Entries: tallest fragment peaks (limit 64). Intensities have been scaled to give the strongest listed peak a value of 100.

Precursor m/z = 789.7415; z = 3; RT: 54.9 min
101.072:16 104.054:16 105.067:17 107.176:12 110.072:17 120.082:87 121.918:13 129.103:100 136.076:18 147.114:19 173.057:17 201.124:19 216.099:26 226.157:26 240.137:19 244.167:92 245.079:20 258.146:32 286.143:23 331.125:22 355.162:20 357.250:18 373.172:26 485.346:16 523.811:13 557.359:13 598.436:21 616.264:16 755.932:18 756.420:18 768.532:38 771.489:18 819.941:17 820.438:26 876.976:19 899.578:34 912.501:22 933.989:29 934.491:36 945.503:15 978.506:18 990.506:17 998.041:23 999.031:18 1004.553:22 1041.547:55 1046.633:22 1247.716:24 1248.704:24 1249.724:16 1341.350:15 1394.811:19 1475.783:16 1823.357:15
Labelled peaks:
* 101.072 = imm. Q
* 104.054 = imm. M
* 120.082 = imm. F
* 129.103 = y1-H2O
* 147.114 = y1
* 173.057 = b2
* 201.124 = internal LS
* 216.099 = internal SQ
* 226.157 = y2-H2O
* 244.167 = y2
* 245.079 = internal DE
* 258.146 = a3
* 286.143 = b3
* 331.125 = internal SQD
* 355.162 = b4-H2O
* 357.250 = y3
* 373.172 = b4
* 485.346 = y4
* 598.436 = y5
* 616.264 = b6
* 768.532 = y7
* 819.941 = y14++
* 820.438 = y14++ M+1
* 899.578 = y8
* 933.989 = y16++
* 934.491 = y16++ M+1
* 1041.547 = y18++
* 1046.633 = y9
* 1247.716 = y11
* 1394.811 = y12
Candidate: N[+0.9840]GLSQDIDEFSNFMAVLKLPK [firm]
Modifications: deamidation on N1 | Precursor error: +8.4 ppm | Explained intensity: 69% | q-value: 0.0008 | From protein: Formiminotransferase-cyclodeaminase protein (DEACI_2511, A0A8S0WZR2) | Species: Acididesulfobacillus acetoxydans | Measured neutral mass: 2366.203 Da | Stretches of unproven order: N1-G2, D8-E9, S11-N12, A15-V16

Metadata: Material from Acididesulfobacillus acetoxydans was analysed. Sample conditions: strain: DSM 29876; material: cells; medium: anoxic basal medium with glycerol and yeast extract; time: mid-exponential phase; treatment: nitrate as electron acceptor (20 mM nitrate). Protease for the digest: trypsin. How were the spectra acquired? On Orbitrap Exploris 480, using HCD.